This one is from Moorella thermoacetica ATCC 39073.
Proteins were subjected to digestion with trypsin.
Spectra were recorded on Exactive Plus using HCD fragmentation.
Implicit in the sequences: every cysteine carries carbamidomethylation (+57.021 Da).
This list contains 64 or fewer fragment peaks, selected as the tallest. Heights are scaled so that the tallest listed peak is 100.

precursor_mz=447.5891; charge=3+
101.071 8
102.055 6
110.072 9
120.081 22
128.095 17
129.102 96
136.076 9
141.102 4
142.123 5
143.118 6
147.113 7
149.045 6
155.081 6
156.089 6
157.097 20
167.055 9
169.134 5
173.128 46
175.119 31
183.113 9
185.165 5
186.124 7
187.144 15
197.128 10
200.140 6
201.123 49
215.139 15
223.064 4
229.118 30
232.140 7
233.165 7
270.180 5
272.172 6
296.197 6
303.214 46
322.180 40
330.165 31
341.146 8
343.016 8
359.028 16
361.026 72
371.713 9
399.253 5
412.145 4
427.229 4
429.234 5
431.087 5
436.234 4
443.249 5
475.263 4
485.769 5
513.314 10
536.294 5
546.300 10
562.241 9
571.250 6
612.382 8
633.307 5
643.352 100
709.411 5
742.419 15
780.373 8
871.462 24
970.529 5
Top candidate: GVITVEVPAGDKR (confidence 0.99)
Elemental formula: C58H101N17O19
Intensity explained: 67%
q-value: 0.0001
Measured neutral mass: 1339.745 Da
Peak labels:
175.119 y1
303.214 y2
475.263 y4
546.300 y5
643.352 y6
322.180 y6(2+)
742.419 y7
371.713 y7(2+)
871.462 y8
436.234 y8(2+)
970.529 y9
485.769 y9(2+)
536.294 y10(2+)
157.097 b2
270.180 b3
427.229 y8-H2O(2+)
129.102 a2
169.134 internal VP-CO
173.128 internal TV-CO
183.113 internal TV-H2O
187.144 internal IT-CO
197.128 internal VP
201.123 internal TV
215.139 internal IT
229.118 internal VE
330.165 internal TVE
341.146 internal PAGD
429.234 internal TVEV
443.249 internal ITVE
102.055 Imm-E